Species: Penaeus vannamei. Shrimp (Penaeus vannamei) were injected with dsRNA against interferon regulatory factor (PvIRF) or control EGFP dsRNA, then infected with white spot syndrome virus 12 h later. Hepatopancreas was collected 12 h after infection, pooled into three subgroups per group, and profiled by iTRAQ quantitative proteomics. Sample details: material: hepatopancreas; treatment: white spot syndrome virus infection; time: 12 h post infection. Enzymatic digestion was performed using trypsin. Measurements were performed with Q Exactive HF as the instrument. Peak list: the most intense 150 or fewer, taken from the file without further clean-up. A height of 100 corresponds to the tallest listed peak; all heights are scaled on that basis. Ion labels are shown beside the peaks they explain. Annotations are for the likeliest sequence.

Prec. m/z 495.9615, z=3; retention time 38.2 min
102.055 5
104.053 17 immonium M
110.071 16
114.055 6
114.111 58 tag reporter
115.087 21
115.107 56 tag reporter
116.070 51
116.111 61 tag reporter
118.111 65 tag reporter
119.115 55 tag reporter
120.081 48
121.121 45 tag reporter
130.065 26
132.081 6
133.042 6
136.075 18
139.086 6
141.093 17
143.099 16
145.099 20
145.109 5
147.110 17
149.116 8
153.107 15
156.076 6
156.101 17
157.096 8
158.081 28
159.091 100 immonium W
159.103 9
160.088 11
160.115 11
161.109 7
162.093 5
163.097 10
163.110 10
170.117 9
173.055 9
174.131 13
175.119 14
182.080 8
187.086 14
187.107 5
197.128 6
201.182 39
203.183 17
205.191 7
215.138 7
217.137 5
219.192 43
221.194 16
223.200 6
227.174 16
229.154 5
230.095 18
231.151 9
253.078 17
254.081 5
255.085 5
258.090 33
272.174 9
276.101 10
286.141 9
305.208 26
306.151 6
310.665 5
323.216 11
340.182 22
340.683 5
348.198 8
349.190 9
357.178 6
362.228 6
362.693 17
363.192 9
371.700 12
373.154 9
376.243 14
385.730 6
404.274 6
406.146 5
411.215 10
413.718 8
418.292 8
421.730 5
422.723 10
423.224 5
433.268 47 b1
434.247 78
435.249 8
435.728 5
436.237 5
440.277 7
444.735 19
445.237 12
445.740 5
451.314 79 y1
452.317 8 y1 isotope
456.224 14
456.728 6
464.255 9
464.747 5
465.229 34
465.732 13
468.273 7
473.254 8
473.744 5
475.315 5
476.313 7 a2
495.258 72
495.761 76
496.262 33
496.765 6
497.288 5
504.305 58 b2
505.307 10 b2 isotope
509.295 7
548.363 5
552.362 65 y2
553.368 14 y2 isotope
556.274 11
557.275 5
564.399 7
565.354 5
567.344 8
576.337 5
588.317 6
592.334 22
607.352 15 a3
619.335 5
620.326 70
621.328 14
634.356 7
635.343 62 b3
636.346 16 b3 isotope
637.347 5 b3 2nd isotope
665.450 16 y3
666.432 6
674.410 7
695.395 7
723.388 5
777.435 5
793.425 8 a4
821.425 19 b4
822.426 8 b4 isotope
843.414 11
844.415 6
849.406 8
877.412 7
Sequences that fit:
- [+304.2054]-QAMWITK[+304.2054] (prob. 99%)
Modified residues: an iTRAQ 8-plex tag on the N-terminus and an iTRAQ 8-plex tag on K7 | Precursor mass error: -0.5 ppm | Intensity explained: 35% | Cleavages seen: 6 of 6 | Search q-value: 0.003 | Specificity: one end was not made by the enzyme